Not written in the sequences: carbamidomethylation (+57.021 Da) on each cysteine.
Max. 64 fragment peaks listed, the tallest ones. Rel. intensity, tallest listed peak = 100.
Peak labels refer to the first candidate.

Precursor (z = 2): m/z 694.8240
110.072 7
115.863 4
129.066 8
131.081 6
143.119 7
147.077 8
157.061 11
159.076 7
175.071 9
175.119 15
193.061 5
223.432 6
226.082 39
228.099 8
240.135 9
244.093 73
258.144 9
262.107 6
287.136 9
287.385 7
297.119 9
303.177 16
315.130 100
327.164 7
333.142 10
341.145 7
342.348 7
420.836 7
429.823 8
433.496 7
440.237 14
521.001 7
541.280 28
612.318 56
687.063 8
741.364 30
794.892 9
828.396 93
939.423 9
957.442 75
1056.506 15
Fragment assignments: 175.119 = y1, 303.177 = y2, 440.237 = y3, 541.280 = y4, 612.318 = y5, 741.364 = y6, 828.396 = y7, 957.442 = y8, 1056.506 = y9, 175.071 = b2, 262.107 = b3, 333.142 = b4, 939.423 = y8-H2O, 157.061 = b2-H2O, 244.093 = b3-H2O, 315.130 = b4-H2O, 147.077 = a2, 131.081 = int. SA-CO, 159.076 = int. SA, 240.135 = int. SAV-H2O, 258.144 = int. SAV, 110.072 = H immonium
Candidate: SSSAVESEATHQR - almost certain, 99%
Precursor error: +0.5 ppm
Share of listed intensity explained: 78%
Precursor neutral mass: 1387.633 Da
Cleavage: one end was not made by the enzyme
Residues the ladder does not order: none

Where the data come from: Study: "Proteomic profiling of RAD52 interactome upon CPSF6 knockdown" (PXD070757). The sample material stems from Homo sapiens. Digestion was done with trypsin. Fragmentation: HCD; instrument: Q Exactive.